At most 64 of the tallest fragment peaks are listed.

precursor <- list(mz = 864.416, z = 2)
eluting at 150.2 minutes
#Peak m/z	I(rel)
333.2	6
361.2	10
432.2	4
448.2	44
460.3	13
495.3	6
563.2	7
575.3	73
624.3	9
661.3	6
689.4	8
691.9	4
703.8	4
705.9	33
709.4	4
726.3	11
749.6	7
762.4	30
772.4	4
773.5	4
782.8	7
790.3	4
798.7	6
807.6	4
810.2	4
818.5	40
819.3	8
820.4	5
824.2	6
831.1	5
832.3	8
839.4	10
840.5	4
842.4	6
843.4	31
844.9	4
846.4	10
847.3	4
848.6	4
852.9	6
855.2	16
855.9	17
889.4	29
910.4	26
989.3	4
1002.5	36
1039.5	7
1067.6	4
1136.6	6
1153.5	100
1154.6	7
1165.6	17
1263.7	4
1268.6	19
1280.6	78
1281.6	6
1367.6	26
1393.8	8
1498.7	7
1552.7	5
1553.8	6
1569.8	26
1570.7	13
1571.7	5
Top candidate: (+229.16)-MVDNEAIYDIC(+57.02)R (prob. 99%)
Modifications: a TMT 6/10/11-plex tag on the N-terminus and carbamidomethylation on C11; Explained intensity: 68%; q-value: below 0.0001; Neutral mass: 1726.817 Da
Peak labels: 333.2 (a1) | 361.2 (b1) | 432.2 (a2) | 448.2 (y3) | 460.3 (b2) | 563.2 (y4) | 575.3 (b3) | 661.3 (a4) | 689.4 (b4) | 726.3 (y5) | 790.3 (a5) | 818.5 (b5) | 819.3 (b5 isotope) | 839.4 (y6) | 840.5 (y6 isotope) | 855.2 (prec-18^2+) | 889.4 (b6) | 910.4 (y7) | 1002.5 (b7) | 1039.5 (y8) | 1136.6 (y9-17) | 1153.5 (y9) | 1154.6 (y9 isotope) | 1165.6 (b8) | 1263.7 (b9-17) | 1268.6 (y10) | 1280.6 (b9) | 1281.6 (b9 isotope) | 1367.6 (y11) | 1393.8 (b10) | 1553.8 (b11)

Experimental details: Species of origin: Rattus norvegicus. Liver homogenised, or plasma depleted of six abundant proteins; SDS denaturation, TCEP/iodoacetamide, acetone precipitation, trypsin/LysC digest, TMT labelling, high-pH reversed-phase fractionation into 8 fractions; nanoLC C18 75 cm, Orbitrap Fusion Lumos SPS-MS3. Experimental condition: strain: Han Wistar (RjHan:WI); time: 12 weeks on diet; diet: CDAA and CSAA animals mixed in one TMT plex. Proteolysis: trypsin. The peptide ions were fragmented by CID; the mass spectrometer was Orbitrap Fusion Lumos. Low-resolution MS/MS; allow 0.5 m/z on fragment masses.